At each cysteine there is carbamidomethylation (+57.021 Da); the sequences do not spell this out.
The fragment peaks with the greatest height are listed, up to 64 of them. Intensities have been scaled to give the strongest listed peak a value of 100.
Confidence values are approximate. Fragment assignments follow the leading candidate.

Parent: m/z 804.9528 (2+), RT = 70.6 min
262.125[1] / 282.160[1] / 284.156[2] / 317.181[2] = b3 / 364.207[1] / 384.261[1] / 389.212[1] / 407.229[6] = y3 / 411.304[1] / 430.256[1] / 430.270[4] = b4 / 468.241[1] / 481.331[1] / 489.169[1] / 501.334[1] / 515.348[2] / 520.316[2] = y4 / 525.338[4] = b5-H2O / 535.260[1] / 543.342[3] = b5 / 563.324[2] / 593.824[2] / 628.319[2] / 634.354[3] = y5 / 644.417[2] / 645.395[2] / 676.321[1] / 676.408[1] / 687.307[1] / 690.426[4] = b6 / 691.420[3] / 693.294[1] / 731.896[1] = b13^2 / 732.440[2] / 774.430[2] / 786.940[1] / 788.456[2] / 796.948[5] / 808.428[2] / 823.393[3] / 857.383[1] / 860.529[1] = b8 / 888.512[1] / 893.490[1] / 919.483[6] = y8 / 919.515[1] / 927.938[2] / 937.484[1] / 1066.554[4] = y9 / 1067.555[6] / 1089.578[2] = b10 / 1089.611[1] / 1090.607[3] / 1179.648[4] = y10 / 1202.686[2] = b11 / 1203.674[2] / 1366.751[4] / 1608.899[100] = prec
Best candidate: KSTLIFLGDNIYPK
Certainty: 50%
Runners-up: KSTLLFLGDNIYPK - 50%
I/L variants: identical fragment masses.

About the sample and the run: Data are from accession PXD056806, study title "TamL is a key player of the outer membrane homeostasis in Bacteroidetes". The sample was taken from Flavobacterium johnsoniae. The study asks what the TamA-like lipoprotein TamL does in the Bacteroidota Flavobacterium johnsoniae, using an IPTG-controlled TamL depletion strain. Cells were grown with IPTG (TamL expressed) or without it (TamL depleted), and outer membrane fractions and outer membrane vesicles were compared by label-free proteomics, with lipidomics and pull-downs as further analyses. The digestion used trypsin. Mass spectrometer: timsTOF Pro.